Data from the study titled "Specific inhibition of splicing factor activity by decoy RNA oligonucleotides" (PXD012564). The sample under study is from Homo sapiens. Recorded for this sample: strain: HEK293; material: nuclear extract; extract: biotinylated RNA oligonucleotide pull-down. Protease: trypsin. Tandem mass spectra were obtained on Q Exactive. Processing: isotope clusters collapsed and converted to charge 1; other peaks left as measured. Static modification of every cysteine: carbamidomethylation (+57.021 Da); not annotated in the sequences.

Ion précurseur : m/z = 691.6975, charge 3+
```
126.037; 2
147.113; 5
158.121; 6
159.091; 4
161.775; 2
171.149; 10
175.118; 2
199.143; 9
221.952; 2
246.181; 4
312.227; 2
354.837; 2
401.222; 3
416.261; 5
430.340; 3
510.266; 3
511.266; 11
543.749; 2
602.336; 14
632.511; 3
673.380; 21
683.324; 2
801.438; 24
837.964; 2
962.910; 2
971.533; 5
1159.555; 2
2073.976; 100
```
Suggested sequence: VVLLSQEM[Oxidation]DAGLQAWQLR (99%)
Formula: C91H149N25O28S
Precursor mass error: -0.9 ppm
Intensity explained: 41%
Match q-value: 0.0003
Protein match: Large ribosomal subunit protein mL52 (MRPL52, Q86TS9)
Neutral mass: 2072.071 Da
Order taken from the database: L4-A10, Q16-L17
Marked peaks:
ion	m/z
W immonium	159.091
a2	171.149
y1	175.118
b2	199.143
b3	312.227
y6^2	401.222
y3	416.261
y4	602.336
y5	673.380
y6	801.438
y8	971.533
b11	1159.555